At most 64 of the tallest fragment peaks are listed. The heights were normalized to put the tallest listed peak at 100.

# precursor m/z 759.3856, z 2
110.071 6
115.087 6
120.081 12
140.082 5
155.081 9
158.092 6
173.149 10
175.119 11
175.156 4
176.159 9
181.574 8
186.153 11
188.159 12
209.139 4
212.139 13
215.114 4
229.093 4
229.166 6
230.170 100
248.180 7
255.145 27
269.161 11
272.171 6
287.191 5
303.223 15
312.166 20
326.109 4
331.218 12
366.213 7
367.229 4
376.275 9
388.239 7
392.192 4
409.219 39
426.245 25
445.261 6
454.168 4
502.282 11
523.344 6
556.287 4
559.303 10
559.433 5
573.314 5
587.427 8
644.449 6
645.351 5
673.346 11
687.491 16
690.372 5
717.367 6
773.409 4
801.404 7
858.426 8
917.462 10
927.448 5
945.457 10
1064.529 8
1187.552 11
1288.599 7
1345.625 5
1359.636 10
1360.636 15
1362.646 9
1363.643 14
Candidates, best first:
* [+229.1629]-TGGGGNQGSFPGPR: 99%
Mods: a TMT 6/10/11-plex tag on the N-terminus; Calculated mass: 1516.7585 Da; Precursor error: -1.2 ppm; Cleavages seen: 12 of 13; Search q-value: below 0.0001; Protein match: Leucine zipper putative tumor suppressor 3 (Lzts3, A2AHG0); Protein positions: 89-102; Species: Mus musculus; Precursor neutral mass: 1516.757 Da
Identified fragments:
110.071 6 [none]
115.087 6 [none]
120.081 12 [immonium F]
140.082 5 [none]
155.081 9 [internal PG]
158.092 6 [y1-NH3]
173.149 10 [none]
175.119 11 [y1]
175.156 4 [none]
176.159 9 [none]
181.574 8 [none]
186.153 11 [none]
188.159 12 [none]
209.139 4 [none]
212.139 13 [none]
215.114 4 [none]
229.093 4 [internal GGN]
229.166 6 [none]
230.170 100 [intact tag]
248.180 7 [none]
255.145 27 [y2-NH3]
269.161 11 [none]
272.171 6 [y2]
287.191 5 [none]
303.223 15 [a1]
312.166 20 [y3-NH3]
326.109 4 [none]
331.218 12 [b1]
366.213 7 [none]
367.229 4 [none]
376.275 9 [none]
388.239 7 [b2]
392.192 4 [none]
409.219 39 [y4-NH3]
426.245 25 [y4]
445.261 6 [b3]
454.168 4 [none]
502.282 11 [b4]
523.344 6 [none]
556.287 4 [y5-NH3]
559.303 10 [b5]
559.433 5 [none]
573.314 5 [y5]
587.427 8 [none]
644.449 6 [none]
645.351 5 [a6]
673.346 11 [b6]
687.491 16 [none]
690.372 5 [none]
717.367 6 [y7]
773.409 4 [a7]
801.404 7 [b7]
858.426 8 [b8]
917.462 10 [a9]
927.448 5 [b9-H2O]
945.457 10 [b9]
1064.529 8 [none]
1187.552 11 [y13]
1288.599 7 [none]
1345.625 5 [none]
1359.636 10 [none]
1360.636 15 [none]
1362.646 9 [none]
1363.643 14 [none]

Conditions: Species: Mus musculus. Conditions of this sample: strain: C57BL/6J background; material: hippocampus; time: postnatal day 20; extract: total proteome (phospho-enrichment flow-through), high-pH reversed-phase fraction; tmt mix: 5 control and 5 Ndr1/2 double knockout hippocampi; fraction: high-pH fraction 4. Digestion enzyme: trypsin. Mass spectrometer Orbitrap Eclipse, fragmentation HCD.